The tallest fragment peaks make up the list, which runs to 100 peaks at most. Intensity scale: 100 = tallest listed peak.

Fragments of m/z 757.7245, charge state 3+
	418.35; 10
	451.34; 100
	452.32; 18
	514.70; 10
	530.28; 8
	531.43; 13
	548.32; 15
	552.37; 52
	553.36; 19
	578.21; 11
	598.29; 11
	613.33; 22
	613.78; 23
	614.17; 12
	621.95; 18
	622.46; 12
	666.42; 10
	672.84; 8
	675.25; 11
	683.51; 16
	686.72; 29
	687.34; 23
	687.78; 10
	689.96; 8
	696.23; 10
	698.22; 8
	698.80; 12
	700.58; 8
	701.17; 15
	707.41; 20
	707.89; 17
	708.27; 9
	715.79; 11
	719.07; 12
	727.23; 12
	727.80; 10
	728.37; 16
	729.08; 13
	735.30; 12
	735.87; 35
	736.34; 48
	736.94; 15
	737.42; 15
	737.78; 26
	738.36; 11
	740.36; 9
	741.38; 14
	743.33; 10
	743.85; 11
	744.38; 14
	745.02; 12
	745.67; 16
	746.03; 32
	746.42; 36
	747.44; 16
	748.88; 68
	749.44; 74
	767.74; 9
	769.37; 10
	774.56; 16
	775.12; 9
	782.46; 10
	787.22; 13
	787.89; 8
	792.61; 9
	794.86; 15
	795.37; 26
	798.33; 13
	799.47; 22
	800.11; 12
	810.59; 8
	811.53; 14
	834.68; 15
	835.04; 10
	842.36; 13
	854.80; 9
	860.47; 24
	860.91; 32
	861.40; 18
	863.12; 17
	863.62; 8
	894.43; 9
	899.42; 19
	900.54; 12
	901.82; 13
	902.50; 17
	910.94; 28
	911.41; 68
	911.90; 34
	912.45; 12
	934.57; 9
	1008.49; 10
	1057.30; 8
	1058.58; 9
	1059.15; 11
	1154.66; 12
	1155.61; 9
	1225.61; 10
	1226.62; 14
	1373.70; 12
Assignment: (tmtpro)-LLNC(cam)SDFAFTDMTK(tmtpro) (probable)
PTMs: a TMTpro tag on the N-terminus, carbamidomethylation on C4 and a TMTpro tag on K14
Precursor mass error: -2.4 ppm
Cleavages seen: 9 of 13
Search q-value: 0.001
Species: Homo sapiens
Peaks accounted for:
* 451.34 = y1 +K(tmtpro)
* 552.37 = y2 +T
* 683.51 = y3 +M
* 798.33 = y4 +D
* 899.42 = y5 +T
* 418.35 = b1 +(tmtpro)-L
* 531.43 = b2 +L
* 1154.66 = b7
* 1225.61 = b8 +A
* 613.33 = b8^2+
* 794.86 = b11^2+ +FTD
* 860.47 = b12^2+ +M
* 911.41 = b13^2+ +T
* 452.32 = y1 isotope
* 553.36 = y2 isotope
* 900.54 = y5 isotope
* 1155.61 = b7 isotope

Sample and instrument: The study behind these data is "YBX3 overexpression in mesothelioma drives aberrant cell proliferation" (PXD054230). Species of origin: Homo sapiens. Experimental condition: material: cultured cells; mixed conditions: mesothelioma patient-derived cell lines 7T, 8T, 13T and healthy primary control cells. The proteins had been digested by trypsin. The instrument in this experiment was Orbitrap Fusion Lumos; ions were fragmented by CID. Expect fragment mass errors of up to 0.5 m/z.